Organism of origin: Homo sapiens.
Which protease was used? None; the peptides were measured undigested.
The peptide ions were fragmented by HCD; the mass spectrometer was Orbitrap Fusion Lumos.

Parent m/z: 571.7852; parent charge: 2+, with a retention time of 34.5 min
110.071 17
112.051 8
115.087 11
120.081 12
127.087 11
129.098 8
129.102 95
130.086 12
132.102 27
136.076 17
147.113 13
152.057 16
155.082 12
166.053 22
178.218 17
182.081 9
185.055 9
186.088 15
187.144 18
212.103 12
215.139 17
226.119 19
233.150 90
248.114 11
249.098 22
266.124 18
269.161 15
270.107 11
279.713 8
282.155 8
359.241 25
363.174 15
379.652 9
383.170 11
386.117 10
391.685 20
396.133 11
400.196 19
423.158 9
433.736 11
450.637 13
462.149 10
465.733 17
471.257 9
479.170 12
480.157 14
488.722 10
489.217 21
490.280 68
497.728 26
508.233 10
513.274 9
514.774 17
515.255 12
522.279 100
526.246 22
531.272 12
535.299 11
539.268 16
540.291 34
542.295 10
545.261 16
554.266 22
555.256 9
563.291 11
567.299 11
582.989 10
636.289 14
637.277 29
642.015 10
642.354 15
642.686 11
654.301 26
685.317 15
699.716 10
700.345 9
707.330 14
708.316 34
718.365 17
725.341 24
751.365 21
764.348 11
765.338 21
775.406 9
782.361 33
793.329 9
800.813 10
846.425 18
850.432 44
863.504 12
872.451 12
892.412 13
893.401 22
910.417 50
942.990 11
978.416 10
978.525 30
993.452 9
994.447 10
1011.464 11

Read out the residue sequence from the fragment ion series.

The precursor at m/z 571.7852 with charge 2+ has a neutral mass of 1141.556 Da.

y series from the C-terminal end, starting value H2O + H+ (19.018):
y1 132.102: +113.084 = L/I
y2 233.150: +101.048 = T
y(n) 764.348: +531.198 = an unassigned stretch
Remaining mass between the last y ion and MH+: 378.22 = an unassigned stretch

b ions read from the N-terminal end; the starting point is a proton (1.007):
b2 266.124: +265.117 = a gap consistent with H + Q
b4 526.246: +260.122 = a gap consistent with L/I + M(+15.99), or P + Y
b5 654.301: +128.055 = Q
b6 725.341: +71.040 = A
b7 782.361: +57.020 = G
b8 910.417: +128.056 = Q
b9 1011.464: +101.047 = T
Remainder from the last b ion to MH+ minus water: 113.09 = L/I

The complement of y 764.348 lies 113.10 from b 266.124: L/I
The complement of y 764.348 lies 147.02 from b 526.246: M(+15.99)

These steps get as far as {265.117}LM(+15.99)QAGQTL, leaving the gaps open. Read L as L or I.

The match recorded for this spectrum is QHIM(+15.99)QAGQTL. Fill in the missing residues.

The gap of 265.117 is QH, calculated 265.117.
Whole peptide: calculated 1141.555 Da, measured 1141.556.

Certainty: 90%
Lower-ranked matches: QHM(+15.99)IQQQTL (confidence 10%)
Peaks accounted for (top candidate): 233.150 = y2, 910.417 = b8, 708.316 = b6-NH3, 782.361 = b7, 637.277 = b5-NH3, 132.102 = y1, 654.301 = b5, 497.728 = b9-NH3++, 725.341 = b6, 249.098 = b2-NH3, 893.401 = b8-NH3, 526.246 = b4, 765.338 = b7-NH3, 391.685 = b7++, 266.124 = b2, 846.425 = b8-CH4SO, 110.071 = imm. H, 215.139 = y2-H2O, 718.365 = b7-CH4SO, 363.174 = b6++, 636.289 = b5-H2O, 707.330 = b6-H2O, 892.412 = b8-H2O, 248.114 = b2-H2O, 383.170 = b7-NH3++, 1011.464 = b9, 764.348 = y7, 994.447 = b9-NH3, 508.233 = b4-H2O, 471.257 = y5-H2O, 993.452 = b9-H2O